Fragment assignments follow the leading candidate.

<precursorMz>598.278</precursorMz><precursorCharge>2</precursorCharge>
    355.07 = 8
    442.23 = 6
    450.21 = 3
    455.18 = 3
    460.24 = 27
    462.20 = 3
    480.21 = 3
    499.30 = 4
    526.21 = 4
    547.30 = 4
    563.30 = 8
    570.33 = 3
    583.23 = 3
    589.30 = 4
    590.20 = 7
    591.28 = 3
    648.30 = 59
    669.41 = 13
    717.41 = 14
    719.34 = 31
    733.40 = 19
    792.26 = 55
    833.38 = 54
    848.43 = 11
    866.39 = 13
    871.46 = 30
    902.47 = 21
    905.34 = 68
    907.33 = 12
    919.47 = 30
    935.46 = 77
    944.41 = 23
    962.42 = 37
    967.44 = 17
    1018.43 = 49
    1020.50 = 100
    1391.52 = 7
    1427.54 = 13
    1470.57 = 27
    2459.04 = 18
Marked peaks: y8 935.46; y8-CH4SO 871.46; y6 733.40; y6-CH4SO 669.41; y7 848.43; y4 563.30; y4-CH4SO 499.30; y3 450.21
Assignment: MESDGLLM(+15.99)QR
ID confidence: 90%
Modifications: oxidation on M8 | Intensity explained: 19% | Protein's organism: Clostridioides difficile

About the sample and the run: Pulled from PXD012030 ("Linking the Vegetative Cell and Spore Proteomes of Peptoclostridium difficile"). Sample source (organism): Clostridioides difficile 630. Sample conditions: strain: 630; method: 15N metabolic labelling; ZIC-HILIC fractionation; nanoLC FT-ICR MS/MS. Digestion enzyme: trypsin.